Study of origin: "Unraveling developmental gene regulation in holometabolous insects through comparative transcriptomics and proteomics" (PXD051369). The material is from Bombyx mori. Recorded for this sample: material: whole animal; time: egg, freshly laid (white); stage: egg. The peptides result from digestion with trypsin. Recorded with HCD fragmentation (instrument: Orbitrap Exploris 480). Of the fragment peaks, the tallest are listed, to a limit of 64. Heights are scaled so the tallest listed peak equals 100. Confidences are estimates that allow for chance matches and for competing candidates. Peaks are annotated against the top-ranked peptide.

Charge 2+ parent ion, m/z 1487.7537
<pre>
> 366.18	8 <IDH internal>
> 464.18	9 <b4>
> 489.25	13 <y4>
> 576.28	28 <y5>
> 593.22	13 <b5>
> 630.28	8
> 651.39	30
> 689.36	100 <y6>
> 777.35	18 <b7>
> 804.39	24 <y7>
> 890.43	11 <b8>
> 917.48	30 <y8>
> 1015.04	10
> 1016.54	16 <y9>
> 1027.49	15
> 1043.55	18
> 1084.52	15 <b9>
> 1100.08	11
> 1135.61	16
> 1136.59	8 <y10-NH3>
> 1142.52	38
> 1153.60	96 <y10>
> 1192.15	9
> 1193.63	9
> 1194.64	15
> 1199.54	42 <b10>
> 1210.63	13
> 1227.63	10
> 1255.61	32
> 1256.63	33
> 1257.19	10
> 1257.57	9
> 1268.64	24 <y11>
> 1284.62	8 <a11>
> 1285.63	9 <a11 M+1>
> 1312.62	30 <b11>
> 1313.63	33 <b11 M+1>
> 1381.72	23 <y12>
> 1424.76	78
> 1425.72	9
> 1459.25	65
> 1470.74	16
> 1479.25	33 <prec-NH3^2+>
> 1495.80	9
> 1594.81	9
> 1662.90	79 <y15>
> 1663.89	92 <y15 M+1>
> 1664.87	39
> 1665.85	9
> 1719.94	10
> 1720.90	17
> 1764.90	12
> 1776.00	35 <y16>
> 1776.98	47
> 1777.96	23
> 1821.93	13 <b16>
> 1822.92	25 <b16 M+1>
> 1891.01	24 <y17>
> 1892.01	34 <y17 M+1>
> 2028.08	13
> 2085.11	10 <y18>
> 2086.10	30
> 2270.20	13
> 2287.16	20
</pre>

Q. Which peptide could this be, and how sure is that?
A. FSNDEIALH(cam)DLPAIIDHVLDISGQER
Match probability: 90%
Other candidates: nothing close

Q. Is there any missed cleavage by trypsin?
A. None were missed.

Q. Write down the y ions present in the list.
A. y4, y5, y6, y7, y8, y9, y10, y11, y12, y15, y16, y17 and y18.

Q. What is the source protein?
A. Egg-specific protein (693022, Q17219), residues 296 to 321.

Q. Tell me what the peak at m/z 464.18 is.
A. For m/z 464.18, the assignment is b4: the first 4 residues (FSND), charge 1+.